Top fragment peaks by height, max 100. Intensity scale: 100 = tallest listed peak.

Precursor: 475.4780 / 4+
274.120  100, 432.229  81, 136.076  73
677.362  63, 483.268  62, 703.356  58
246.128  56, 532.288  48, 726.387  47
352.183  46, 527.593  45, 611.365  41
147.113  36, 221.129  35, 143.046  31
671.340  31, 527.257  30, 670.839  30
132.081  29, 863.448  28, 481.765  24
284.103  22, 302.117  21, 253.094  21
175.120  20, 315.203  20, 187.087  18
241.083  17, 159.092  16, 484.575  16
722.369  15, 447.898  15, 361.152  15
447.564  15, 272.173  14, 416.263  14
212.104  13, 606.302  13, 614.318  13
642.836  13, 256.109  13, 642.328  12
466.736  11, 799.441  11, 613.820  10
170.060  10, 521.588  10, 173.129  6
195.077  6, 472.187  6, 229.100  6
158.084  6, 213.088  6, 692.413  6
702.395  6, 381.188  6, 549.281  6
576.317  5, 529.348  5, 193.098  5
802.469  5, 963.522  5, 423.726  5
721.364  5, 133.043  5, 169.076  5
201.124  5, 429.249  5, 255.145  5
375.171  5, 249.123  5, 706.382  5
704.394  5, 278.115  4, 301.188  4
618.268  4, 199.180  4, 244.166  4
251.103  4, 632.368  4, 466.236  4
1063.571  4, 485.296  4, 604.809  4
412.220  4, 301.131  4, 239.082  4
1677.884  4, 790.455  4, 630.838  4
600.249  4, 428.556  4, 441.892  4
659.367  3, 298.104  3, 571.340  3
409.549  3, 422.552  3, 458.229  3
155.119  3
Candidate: DWQEGGYTVHDKPNPR
Assignment confidence: confident, 99%
Modifications: none
Formula: C83H119N25O27
Explained intensity: 50%
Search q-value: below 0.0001
Protein match: Long-chain-fatty-acid--CoA ligase 4 (Acsl4, Q9QUJ7)
Protein positions: 501-516
Neutral mass: 1897.883 Da
Order not shown by the fragments: D1-W2, Q3-E4, P13-N14
Explained peaks: 136.08 imm Y; 159.09 imm W; 173.13 int TV-CO; 175.12 y1+; 201.12 int TV; 212.10 int PN; 253.09 int HD; 255.15 y2-NH3+; 272.17 y2+; 274.12 a2+; 278.12 int GGY; 284.10 b2-H2O+; 302.12 b2+; 381.19 int HDK; 409.55 y10+++; 428.56 y11+++; 432.23 y7++; 447.56 y12+++; 447.90 y12+++ isotope; 481.77 y8++; 483.27 y4+; 532.29 y9++; 604.81 y10-H2O++; 611.37 y5+; 613.82 y10++; 614.32 y10++ isotope; 642.33 y11++; 642.84 y11++ isotope; 670.84 y12++; 671.34 y12++ isotope; 726.39 y6+; 863.45 y7+; 1063.57 y9+

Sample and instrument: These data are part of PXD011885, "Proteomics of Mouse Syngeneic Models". The sample is from Mus musculus. Lysis in 100 mM sodium carbonate; 20,000 g pellet as membrane fraction solubilised in RIPA; FASP digestion with trypsin/LysC; nano-LC C18 EASY-Spray column on Q Exactive, label-free (LFQ). Conditions of this sample: strain: EL4; tumor type: T cell lymphoma; extract: membrane-enriched fraction. Proteins were cut into peptides with trypsin. Fragment spectra were generated by HCD and measured on Q Exactive.